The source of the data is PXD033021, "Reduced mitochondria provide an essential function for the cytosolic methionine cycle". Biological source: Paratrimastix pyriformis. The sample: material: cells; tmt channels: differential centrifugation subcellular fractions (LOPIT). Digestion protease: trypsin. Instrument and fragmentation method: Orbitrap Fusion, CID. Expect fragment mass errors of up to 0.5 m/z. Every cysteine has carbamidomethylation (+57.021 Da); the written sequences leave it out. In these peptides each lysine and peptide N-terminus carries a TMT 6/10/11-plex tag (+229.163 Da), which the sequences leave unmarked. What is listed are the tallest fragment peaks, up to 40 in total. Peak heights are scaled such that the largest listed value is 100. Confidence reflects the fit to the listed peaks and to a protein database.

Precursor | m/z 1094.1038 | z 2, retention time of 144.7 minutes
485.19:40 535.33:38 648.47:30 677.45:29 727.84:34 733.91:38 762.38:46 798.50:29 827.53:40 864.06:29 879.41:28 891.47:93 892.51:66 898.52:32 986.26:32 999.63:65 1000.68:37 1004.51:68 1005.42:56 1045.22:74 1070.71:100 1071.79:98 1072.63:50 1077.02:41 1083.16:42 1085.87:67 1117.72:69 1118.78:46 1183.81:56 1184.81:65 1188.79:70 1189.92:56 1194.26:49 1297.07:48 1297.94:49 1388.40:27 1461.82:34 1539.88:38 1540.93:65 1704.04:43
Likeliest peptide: SMSLNELLATATLQPAAAR, near certain
Modified residues: only the fixed ones
Elemental formula: C91[13C]4H164N25[15N]O30S
Monoisotopic mass: 2186.1932 Da
Bond coverage: 11 of 18
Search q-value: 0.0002
Protein match: HECT E3 ubiquitin ligase (PAPYR_11101, A0ABQ8U8Q8)
Neutral mass: 2186.193 Da
Order taken from the database: S1-S3, L13-Q14, P15-R19
Marked peaks:
485.19  y5+
827.53  y8+
898.52  y9+
999.63  y10+
1070.71  y11+
1183.81  y12+
1297.07  y13+
1539.88  y15+
535.33  b3+
648.47  b4+
762.38  b5+
891.47  b6+
1004.51  b7+
1117.72  b8+
1188.79  b9+
1461.82  b12+
892.51  b6+ M+1
1000.68  y10+ M+1
1118.78  b8+ M+1
1189.92  b9+ M+1
1297.94  y13+ M+1